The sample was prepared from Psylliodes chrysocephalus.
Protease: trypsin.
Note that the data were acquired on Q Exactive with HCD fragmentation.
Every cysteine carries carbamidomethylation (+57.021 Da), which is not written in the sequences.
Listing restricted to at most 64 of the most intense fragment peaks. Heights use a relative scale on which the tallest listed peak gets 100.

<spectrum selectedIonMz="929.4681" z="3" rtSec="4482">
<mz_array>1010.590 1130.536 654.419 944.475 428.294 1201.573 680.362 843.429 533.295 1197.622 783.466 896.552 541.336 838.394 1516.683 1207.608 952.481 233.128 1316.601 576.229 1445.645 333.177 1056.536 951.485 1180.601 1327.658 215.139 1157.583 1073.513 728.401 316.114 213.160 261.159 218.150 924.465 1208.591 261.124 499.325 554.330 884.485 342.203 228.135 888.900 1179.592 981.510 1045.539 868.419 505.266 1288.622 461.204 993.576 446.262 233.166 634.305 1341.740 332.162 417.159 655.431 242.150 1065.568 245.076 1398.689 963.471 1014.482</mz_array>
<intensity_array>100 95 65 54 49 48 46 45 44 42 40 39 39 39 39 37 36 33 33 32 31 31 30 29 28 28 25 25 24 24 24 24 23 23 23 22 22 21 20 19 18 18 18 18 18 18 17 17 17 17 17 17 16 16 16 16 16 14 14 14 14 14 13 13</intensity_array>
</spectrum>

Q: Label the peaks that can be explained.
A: 218.150 (y2), 228.135 (internal IN), 233.128 (internal PY-CO), 245.076 (internal ED), 261.124 (internal PY), 316.114 (internal AED), 332.162 (internal PYA), 333.177 (y3), 446.262 (y4), 461.204 (internal PYAE), 533.295 (y5), 541.336 (b5), 554.330 (b10²⁺), 576.229 (internal PYAED), 654.419 (b6), 680.362 (y6), 783.466 (b7), 843.429 (y7), 888.900 (y16²⁺), 896.552 (b8), 944.475 (y8), 963.471 (b18-H2O²⁺), 1010.590 (b9), 1073.513 (y9), 1130.536 (y10), 1201.573 (y11), 1316.601 (y12), 1341.740 (b12), 1445.645 (y13), 1516.683 (y14)

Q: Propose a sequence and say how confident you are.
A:
  KDALLIEINPYAEDAGETYFSLDAK [0.99]

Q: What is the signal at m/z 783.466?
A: The peak at m/z 783.466 is the ion b7, which here means the first 7 residues (KDALLIE), charge 1+.

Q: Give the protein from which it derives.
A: Succinate--CoA ligase [ADP-forming] subunit beta, mitochondrial (PSYICH_LOCUS8601, A0A9P0CZ46), residues 233 to 257.